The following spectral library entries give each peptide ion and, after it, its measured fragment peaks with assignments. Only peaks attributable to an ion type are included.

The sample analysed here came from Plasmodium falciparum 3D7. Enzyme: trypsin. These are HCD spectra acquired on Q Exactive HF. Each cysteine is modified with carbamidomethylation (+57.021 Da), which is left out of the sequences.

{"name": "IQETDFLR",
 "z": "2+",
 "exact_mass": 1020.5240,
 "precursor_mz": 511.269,
 "ions": [[74.061, 3, "imm. T"], [84.045, 6, "imm. E-H2O"], [86.097, 100, "imm. L/I"], [88.040, 2, "imm. D"], [101.071, 3, "imm. Q"], [102.055, 4, "imm. E"], [120.081, 12, "imm. F"], [175.119, 17, "y1"], [225.123, 5, "b2-NH3"], [242.150, 8, "b2"], [271.176, 2, "y2-NH3"], [288.203, 4, "y2"], [435.271, 18, "y3"], [445.723, 7, "y7-H2O++"], [550.298, 5, "y4"], [651.345, 12, "y5"], [762.374, 3, "y6-H2O"], [780.388, 28, "y6"], [891.419, 9, "y7-NH3"], [908.446, 7, "y7"]]}
Assignment confidence: 0.99